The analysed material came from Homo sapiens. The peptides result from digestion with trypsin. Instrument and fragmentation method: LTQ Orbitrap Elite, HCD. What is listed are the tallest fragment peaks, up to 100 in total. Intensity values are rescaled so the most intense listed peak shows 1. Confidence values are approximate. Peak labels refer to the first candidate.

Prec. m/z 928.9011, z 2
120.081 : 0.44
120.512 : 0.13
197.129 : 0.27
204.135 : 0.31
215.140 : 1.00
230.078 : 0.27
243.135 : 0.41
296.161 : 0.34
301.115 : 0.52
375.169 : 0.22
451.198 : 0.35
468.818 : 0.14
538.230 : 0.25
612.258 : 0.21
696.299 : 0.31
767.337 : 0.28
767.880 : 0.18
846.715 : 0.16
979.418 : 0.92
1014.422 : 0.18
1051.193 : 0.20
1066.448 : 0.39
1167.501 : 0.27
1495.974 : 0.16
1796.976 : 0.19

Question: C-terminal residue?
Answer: Residue: lysine (K).

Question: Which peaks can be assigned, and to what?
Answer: 204.14 y2 +GK | 451.20 y4 +SC(cam) | 538.23 y5 +S | 696.30 y7 +SA | 767.34 y8 +A | 979.42 y10 +PD | 1066.45 y11 +S | 1167.50 y12 +T | 243.14 b2 +EL | 296.16 b3-H2O | 215.14 a2 | 230.08 internal-GGD | 301.12 internal-AGGD | 120.08 imm F

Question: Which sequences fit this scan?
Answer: ELAGGDFTSPDASASSC(cam)GK (0.99)